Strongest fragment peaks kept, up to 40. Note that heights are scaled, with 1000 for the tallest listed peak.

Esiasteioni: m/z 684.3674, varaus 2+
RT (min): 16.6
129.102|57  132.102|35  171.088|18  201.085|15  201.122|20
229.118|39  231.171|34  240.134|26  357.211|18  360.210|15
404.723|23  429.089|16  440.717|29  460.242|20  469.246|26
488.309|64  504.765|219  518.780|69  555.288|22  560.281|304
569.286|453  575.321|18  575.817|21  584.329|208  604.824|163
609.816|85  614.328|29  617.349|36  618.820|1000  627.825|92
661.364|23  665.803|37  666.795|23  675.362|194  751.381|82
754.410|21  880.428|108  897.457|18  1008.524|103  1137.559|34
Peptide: AEKREHEKEVL
Confidence: near certain
Chemical formula: C58H98N18O20 | Cleavages seen: 7 of 10 | Source protein: Stathmin (STMN1, P16949) | Protein positions: 73-83 | Taxon: Homo sapiens
Peaks accounted for: 132.102 is y1; 201.085 is b2; 201.122 is internal EV-CO; 229.118 is internal EV; 231.171 is y2; 357.211 is internal KEV; 360.210 is y3; 440.717 is b7++; 488.309 is y4; 504.765 is b8++; 560.281 is b9-H2O++; 569.286 is b9++; 575.321 is y9-H2O++; 575.817 is y9-NH3++; 584.329 is y9++; 609.816 is b10-H2O++; 614.328 is b5; 617.349 is y5; 618.820 is b10++; 675.362 is p-H2O++; 751.381 is b6; 754.410 is y6; 880.428 is b7; 1008.524 is b8; 1137.559 is b9

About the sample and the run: Sample from Homo sapiens. Experimental condition: strain: HMy2.C1R transfected with HLA-B*40:02; material: B lymphoblastoid cells; extract: HLA class I-bound peptides (W6/32 immunoaffinity, acid elution). The workflow contained no protease digestion step. MS instrument: Q Exactive | fragmentation: HCD.